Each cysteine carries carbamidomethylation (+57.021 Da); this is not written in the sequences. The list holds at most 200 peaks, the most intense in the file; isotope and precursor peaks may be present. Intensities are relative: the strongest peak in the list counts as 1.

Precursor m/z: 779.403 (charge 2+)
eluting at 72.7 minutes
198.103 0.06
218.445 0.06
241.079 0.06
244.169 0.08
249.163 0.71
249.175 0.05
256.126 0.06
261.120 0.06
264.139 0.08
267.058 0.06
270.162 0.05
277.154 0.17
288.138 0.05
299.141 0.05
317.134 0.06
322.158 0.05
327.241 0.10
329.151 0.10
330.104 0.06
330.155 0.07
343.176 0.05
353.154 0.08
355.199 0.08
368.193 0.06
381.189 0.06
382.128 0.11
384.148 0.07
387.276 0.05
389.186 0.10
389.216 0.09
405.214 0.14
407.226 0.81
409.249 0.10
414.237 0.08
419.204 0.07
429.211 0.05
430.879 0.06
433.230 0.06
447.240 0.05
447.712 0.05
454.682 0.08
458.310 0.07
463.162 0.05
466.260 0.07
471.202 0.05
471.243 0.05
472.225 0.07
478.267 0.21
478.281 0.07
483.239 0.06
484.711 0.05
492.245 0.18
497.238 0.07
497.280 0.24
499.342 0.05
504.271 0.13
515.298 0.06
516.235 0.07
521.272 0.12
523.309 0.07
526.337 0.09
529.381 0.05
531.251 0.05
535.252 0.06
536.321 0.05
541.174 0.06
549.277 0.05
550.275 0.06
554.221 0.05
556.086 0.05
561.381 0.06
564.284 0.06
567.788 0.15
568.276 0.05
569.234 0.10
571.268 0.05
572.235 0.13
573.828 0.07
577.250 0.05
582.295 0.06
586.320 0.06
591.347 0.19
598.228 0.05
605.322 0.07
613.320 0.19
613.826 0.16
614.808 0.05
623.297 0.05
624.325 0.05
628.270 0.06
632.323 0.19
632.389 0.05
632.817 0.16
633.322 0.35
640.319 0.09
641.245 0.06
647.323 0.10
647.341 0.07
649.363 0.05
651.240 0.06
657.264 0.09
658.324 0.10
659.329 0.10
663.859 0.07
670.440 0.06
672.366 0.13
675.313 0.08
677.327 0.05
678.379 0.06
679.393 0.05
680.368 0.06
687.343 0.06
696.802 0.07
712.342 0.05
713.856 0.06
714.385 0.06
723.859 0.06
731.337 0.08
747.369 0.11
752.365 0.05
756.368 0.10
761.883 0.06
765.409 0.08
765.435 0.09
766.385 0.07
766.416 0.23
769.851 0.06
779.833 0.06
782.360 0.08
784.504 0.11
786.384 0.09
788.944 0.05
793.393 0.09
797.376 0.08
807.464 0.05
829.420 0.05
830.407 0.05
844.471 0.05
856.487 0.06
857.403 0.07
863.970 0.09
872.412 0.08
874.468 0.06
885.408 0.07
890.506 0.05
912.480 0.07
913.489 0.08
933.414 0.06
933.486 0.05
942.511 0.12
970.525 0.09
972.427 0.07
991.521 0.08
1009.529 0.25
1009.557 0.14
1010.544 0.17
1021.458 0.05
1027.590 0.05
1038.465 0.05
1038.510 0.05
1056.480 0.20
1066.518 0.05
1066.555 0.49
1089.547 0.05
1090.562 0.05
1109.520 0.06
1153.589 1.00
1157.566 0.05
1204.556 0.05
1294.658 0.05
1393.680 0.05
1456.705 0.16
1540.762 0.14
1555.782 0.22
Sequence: YLQSGPFSSIAPYK
Estimated confidence: 99%
PTMs: none; Molecular formula: C74H108N16O21; Matched intensity: 30%; Protein match: Chromatin structure-remodeling complex subunit rsc58 (rsc58, Q10412); Observed mass: 1556.791 Da; Order not fixed by the main ion series: Y1-L2, P12-K14
Assignments:
407.226 y3
478.267 y4
591.347 y5
678.379 y6
765.409 y7
912.480 y8
1009.529 y9
1066.555 y10
1153.589 y11
277.154 b2
405.214 b3
492.245 b4
793.393 b7
389.216 y3-H2O
991.521 y9-H2O
632.323 y12-H2O++
531.251 b5-H2O
1393.680 b13-H2O
249.163 a2
913.489 y8 isotope

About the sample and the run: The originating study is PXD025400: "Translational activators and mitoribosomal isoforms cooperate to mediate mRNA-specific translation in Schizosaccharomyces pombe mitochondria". The sample under study is from Schizosaccharomyces pombe 927. The study identifies translational activators (Cbp7, Cbp8) and partners controlling Cytb and Cox1 synthesis in fission yeast mitochondria. cMyc-tagged Cbp7, Mrh5 and Ppr4 were immunoprecipitated from mitochondrial extracts, with an untagged wild type as control, and co-purifying proteins were identified by LC-MS/MS. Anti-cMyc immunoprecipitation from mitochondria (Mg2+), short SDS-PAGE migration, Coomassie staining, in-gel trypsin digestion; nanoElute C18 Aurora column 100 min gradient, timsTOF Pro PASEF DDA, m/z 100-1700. Sample conditions: material: mitochondria; extract: anti-cMyc immunoprecipitate. Enzyme: trypsin. Mass spectrometer used: timsTOF Pro.